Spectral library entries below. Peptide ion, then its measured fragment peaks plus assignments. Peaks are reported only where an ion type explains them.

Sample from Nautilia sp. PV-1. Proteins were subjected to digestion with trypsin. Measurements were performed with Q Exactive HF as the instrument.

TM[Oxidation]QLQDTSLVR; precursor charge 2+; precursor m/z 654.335
818.434=999 <y7>,
1059.576=929 <y9>,
931.517=592 <y8>,
690.376=561 <y6>,
175.119=545 <y1>,
249.089=538 <b2>,
575.350=467 <y5>,
377.148=441 <b3>,
1042.555=335 <y9-NH3>,
185.092=321 <b2-CH4SO>,
474.302=137 <y4>,
101.071=129 <imm Q>,
313.150=111 <b3-CH4SO>,
490.234=105 <b4>,
274.186=90 <y2>,
801.412=86 <y7-NH3>,
521.288=80 <y9-H2O++>,
1041.564=79 <y9-H2O>,
389.184=76 <int. M[Oxidation]QL>,
158.093=74 <y1-NH3>
Estimated probability: 0.99

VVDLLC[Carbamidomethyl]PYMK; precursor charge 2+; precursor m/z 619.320
171.149=999 <a2>,
538.268=785 <y4>,
1039.493=580 <y8>,
314.170=369 <b3>,
698.298=325 <y5>,
199.144=299 <b2>,
811.381=239 <y6>,
278.153=175 <y2>,
421.153=168 <int. C[Carbamidomethyl]PY>,
924.464=133 <y7>,
342.201=123 <int. DLL>,
261.123=121 <y2-NH3>,
229.118=98 <int. DL>,
201.123=92 <int. DL-CO>,
392.162=84 <int. PYM>,
328.186=79 <int. VDL>,
147.113=72 <y1>,
1138.556=67 <y9>,
441.215=57 <y3>,
681.274=56 <y5-NH3>,
274.121=48 <int. LC[Carbamidomethyl]>,
427.254=41 <b4>,
187.107=40 <int. VD-CO>,
133.043=39 <imm C(cam)>,
502.232=38 <int. DLLC[Carbamidomethyl]>,
215.102=38 <int. VD>,
129.102=36 <y1-H2O>,
399.260=36 <a4>,
552.194=35 <int. C[Carbamidomethyl]PYM>,
136.076=34 <imm Y>,
534.235=19 <int. LC[Carbamidomethyl]PY>,
260.142=18 <y2-H2O>,
130.086=18 <y1-NH3>,
227.175=18 <int. LL>,
520.259=16 <y4-H2O>,
387.204=16 <int. LLC[Carbamidomethyl]>,
441.269=13 <int. VDLL>,
258.090=10 <int. C[Carbamidomethyl]P>,
1021.483=10 <y8-H2O>
Estimated probability: 0.99

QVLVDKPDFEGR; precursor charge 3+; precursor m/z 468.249
720.329=999 <y6>,
508.250=288 <y4>,
244.129=202 <int. DK>,
360.668=200 <y6++>,
200.139=191 <a2>,
185.165=187 <int. VL-CO>,
623.276=178 <y5>,
210.123=171 <b2-H2O>,
232.140=156 <y2>,
462.244=141 <parent-H2O+++>,
588.305=139 <y10++>,
531.763=133 <y9++>,
323.207=132 <b3-H2O>,
963.451=118 <y8>,
424.715=116 <y7++>,
482.228=116 <y8++>,
537.301=94 <b5-H2O>,
213.159=70 <int. VL>,
175.119=67 <y1>,
848.423=65 <y7>,
422.276=61 <b4-H2O>,
213.087=50 <int. PD>,
228.134=44 <b2>,
120.081=41 <imm F>,
324.191=38 <b3-NH3>,
361.182=35 <y3>,
211.107=28 <b2-NH3>,
101.071=28 <a1>,
328.186=15 <int. LVD>,
473.220=15 <y8-H2O++>,
703.302=15 <y6-NH3>,
665.395=14 <b6-H2O>,
351.662=14 <y6-H2O++>,
489.195=14 <int. PDFE>,
158.092=13 <y1-NH3>,
416.205=11 <y7-NH3++>,
831.395=10 <y7-NH3>
Estimated probability: 0.99

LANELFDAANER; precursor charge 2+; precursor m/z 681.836
822.373=999 <y7>,
675.303=499 <y6>,
560.278=495 <y5>,
935.456=409 <y8>,
357.176=323 <int. NEL>,
244.093=295 <int. NE>,
216.098=108 <int. NE-CO>,
175.119=101 <y1>,
185.129=101 <b2>
Estimated probability: 0.99

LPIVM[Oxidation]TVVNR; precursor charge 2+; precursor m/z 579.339
211.144=999 <b2>,
522.796=950 <y9++>,
770.451=922 <b7>,
183.149=888 <a2>,
834.449=764 <y7>,
671.382=550 <b6>,
735.380=515 <y6>,
588.345=424 <y5>,
883.534=423 <y8-CH4SO>,
947.533=311 <y8>,
310.212=195 <int. PIV>,
324.228=180 <b3>,
490.797=140 <y9-CH4SO++>,
487.298=129 <y4>,
388.228=128 <y3>,
1044.586=112 <y9>,
980.588=107 <y9-CH4SO>,
175.119=106 <y1>,
423.295=85 <b4>,
395.300=76 <a4>,
417.727=75 <y7++>,
513.793=74 <y9-H2O++>,
185.165=58 <int. IV-CO>,
289.161=58 <y2>,
570.333=52 <b5>,
457.247=46 <int. PIVM[Oxidation]>,
272.135=45 <y2-NH3>,
514.286=44 <y9-NH3++>,
247.111=44 <int. VM[Oxidation]>,
547.339=42 <parent-CH4SO++>,
408.724=23 <y7-H2O++>,
717.367=21 <y6-H2O>,
213.160=21 <int. IV>,
385.729=19 <y7-CH4SO++>,
371.203=18 <y3-NH3>,
368.193=16 <y6++>,
296.232=16 <a3>,
653.371=14 <b6-H2O>,
816.437=14 <y7-H2O>,
359.187=13 <y6-H2O++>,
474.270=12 <y8++>
Estimated probability: 0.99